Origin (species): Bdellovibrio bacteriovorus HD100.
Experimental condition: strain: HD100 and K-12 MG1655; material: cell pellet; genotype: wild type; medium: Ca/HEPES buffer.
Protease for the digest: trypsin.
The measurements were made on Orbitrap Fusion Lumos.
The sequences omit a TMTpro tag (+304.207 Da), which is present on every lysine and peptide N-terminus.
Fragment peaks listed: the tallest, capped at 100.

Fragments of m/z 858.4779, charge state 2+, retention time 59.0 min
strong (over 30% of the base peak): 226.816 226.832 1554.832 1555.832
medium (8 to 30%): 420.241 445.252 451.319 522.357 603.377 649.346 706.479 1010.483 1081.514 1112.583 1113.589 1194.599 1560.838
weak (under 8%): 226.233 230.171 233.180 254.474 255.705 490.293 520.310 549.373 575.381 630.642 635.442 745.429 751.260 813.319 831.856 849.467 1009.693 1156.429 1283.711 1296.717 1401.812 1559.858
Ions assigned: y1 +K (451.32); y2 +A (522.36); y3 +L (635.44); y4 +A (706.48); y9 (1296.72); b1 +D (420.24); b3 +TQ (649.35); b6 +TME (1010.48); b7 +A (1081.51); b8 +L (1194.60); p-H2O++ (849.47)
Assignment: DTQTMEALAK
Assignment confidence: confident
Calculated monoisotopic mass: 1714.9421 Da
Precursor error: -0.5 ppm
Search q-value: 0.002
From protein: Acetyl-CoA acyltransferase (Bd1835, Q6MM13)
Organism: Bdellovibrio bacteriovorus
Observed mass: 1714.941 Da
Residues whose order the peaks leave open: T2-Q3, T4-E6